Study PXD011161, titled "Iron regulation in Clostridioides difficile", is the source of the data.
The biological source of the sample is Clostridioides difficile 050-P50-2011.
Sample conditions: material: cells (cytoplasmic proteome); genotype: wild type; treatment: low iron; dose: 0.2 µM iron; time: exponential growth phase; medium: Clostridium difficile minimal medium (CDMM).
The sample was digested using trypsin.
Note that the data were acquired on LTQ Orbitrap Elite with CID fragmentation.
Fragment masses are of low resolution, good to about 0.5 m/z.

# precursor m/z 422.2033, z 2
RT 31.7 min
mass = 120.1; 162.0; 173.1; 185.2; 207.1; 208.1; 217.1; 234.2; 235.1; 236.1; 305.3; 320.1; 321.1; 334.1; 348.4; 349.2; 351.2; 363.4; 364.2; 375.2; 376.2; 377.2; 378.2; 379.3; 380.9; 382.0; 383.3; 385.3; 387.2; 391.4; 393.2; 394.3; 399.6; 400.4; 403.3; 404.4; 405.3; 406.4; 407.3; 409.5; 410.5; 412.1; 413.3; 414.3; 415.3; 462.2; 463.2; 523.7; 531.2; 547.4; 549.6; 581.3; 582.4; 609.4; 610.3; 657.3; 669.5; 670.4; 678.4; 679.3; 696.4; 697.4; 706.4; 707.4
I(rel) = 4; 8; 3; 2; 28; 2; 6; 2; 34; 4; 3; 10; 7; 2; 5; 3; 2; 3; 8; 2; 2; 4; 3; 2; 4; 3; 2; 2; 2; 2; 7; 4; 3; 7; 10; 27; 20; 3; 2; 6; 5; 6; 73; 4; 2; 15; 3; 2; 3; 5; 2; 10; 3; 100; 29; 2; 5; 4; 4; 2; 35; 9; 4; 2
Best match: FSFNNSK [secure, 99%]
Modified residues: none; Molecular formula: C38H54N10O12; Monoisotopic mass: 842.3923 Da; Mass error: -0.3 ppm; Intensity explained: 59%; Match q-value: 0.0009; Source protein: Cd(2+)-exporting ATPase (copA_2, A0AB74R8D6); Protein positions: 70-76; Organism: Clostridioides difficile; Residues the ladder does not order: none
Fragment matches: 609.4: y5, 413.3: parent-H2O++, 696.4: y6, 235.1: b2, 610.3: b5, 207.1: a2, 462.2: y4, 697.4: b6, 364.2: b3-H2O, 348.4: y3, 678.4: y6-H2O, 463.2: y4 isotope, 234.2: y2